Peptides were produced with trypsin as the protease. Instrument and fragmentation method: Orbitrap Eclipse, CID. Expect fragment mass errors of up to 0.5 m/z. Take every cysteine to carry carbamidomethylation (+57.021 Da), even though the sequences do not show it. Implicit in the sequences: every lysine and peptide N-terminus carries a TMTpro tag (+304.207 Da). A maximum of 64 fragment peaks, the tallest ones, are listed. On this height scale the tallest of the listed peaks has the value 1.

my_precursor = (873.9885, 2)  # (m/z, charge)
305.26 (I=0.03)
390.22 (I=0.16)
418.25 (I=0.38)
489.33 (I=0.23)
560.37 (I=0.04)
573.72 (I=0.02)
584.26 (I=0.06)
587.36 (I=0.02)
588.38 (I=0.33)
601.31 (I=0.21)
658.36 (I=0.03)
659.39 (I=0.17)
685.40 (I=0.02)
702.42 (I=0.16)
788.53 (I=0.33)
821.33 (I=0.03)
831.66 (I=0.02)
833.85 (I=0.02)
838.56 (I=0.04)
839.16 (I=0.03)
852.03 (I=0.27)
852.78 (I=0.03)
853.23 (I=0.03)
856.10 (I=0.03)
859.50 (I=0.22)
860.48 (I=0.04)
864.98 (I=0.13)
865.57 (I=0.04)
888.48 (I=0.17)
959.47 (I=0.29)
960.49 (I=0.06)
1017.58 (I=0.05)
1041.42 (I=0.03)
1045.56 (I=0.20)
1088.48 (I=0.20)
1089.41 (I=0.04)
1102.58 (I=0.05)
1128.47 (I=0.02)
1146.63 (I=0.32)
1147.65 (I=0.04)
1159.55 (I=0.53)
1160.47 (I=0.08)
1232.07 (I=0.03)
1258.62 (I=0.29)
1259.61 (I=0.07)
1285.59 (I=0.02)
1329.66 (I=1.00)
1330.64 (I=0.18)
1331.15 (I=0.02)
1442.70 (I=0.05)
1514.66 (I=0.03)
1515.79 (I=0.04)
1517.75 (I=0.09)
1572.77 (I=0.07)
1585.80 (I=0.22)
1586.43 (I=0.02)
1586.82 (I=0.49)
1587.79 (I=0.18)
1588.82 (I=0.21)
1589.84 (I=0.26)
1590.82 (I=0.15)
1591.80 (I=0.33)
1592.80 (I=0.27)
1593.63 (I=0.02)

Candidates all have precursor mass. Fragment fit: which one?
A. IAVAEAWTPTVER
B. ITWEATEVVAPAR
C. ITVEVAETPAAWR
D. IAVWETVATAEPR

IAVAEAWTPTVER, labeled A.

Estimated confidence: firm, 99%
Peak annotations:
ion	m/z
a_1	390.22
b_1	418.25
b_2	489.33
a_3	560.37
y_5-NH3	584.26
b_3	588.38
y_5	601.31
b_4	659.39
y_6-NH3	685.40
y_6	702.42
b_5	788.53
b_6	859.50
b_6 iso1	860.48
precursor-H2O++	864.98
y_7	888.48
y_8	959.47
y_8 iso1	960.49
a_7	1017.58
b_7	1045.56
y_9	1088.48
y_9 iso1	1089.41
b_8	1146.63
b_8 iso1	1147.65
y_10	1159.55
y_10 iso1	1160.47
y_11	1258.62
y_11 iso1	1259.61
y_12	1329.66
y_12 iso1	1330.64
b_12	1572.77